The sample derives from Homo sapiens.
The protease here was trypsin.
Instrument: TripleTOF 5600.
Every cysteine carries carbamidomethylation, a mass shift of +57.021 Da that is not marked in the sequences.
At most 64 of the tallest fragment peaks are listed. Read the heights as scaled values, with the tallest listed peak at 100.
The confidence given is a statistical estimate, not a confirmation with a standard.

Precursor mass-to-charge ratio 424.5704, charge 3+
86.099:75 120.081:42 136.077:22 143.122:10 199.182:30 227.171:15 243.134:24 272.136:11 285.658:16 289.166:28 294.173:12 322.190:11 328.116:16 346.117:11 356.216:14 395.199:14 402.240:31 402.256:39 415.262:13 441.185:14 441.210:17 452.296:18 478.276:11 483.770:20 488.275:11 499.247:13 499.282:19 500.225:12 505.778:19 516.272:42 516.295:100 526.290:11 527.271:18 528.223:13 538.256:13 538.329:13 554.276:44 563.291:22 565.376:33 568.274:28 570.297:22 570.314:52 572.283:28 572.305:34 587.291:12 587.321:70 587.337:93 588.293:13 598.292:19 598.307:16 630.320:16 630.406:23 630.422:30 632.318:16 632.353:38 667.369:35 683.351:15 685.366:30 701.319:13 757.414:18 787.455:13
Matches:
1. LLEESIANLNR, 99%
Modified residues: none; Formula: C54H94N16O19; Intensity explained: 37%; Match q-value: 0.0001; Source protein: Glucocorticoid receptor (NR3C1, P04150); Measured neutral mass: 1270.689 Da; Stretches of unproven order: N10-R11
Fragment annotation: 86.099 (imm. L/I); 199.182 (a2); 227.171 (b2); 272.136 (y2-NH3); 285.658 (y5-NH3 2+); 289.166 (y2); 356.216 (b3); 402.240 (y3); 516.295 (y4); 554.276 (b5-H2O); 570.297 (y5-NH3); 572.283 (b5); 587.321 (y5); 667.369 (b6-H2O); 685.366 (b6); 787.455 (y7)